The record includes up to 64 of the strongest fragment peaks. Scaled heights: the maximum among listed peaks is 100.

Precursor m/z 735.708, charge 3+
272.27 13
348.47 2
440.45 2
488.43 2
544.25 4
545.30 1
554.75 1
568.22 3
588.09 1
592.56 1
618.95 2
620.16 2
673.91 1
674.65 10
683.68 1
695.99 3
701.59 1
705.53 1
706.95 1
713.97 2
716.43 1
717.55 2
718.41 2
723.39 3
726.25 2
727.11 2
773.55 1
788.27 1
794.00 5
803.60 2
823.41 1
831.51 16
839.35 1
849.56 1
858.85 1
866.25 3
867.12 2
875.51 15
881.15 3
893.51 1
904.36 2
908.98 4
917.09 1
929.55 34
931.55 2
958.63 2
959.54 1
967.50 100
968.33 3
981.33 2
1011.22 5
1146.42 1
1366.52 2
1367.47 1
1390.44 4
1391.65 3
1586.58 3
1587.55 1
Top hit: SPYPVPFPRPVEPGPNSDPR (confidence 0.99)
Calculated mass: 2204.1015 Da; Intensity explained: 67%; Organism: Bemisia tabaci; Measured neutral mass: 2204.102 Da; Order not fixed by the main ion series: S1-P2, P6-E12, P13-N16, S17-D18, P19-R20
Peak annotations: 272.27 -> y2+, 544.25 -> b5+, 545.30 -> b5+ isotope, 674.65 -> y18+++ or b12-H2O++, 723.39 -> b13-H2O++, 831.51 -> y15++, 866.25 -> b16++, 881.15 -> y16++, 929.55 -> y17++, 958.63 -> b18-H2O++, 967.50 -> b18++, 1011.22 -> y18++, 1366.52 -> b12+, 1367.47 -> b12+ isotope

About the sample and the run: This sample is of Bemisia tabaci origin. Sample details: material: whole adult insects; medium: cotton seedlings. Proteins were proteolysed with trypsin. MS/MS acquired on LTQ Orbitrap Velos. MS2 resolution: low (0.5 m/z tolerance).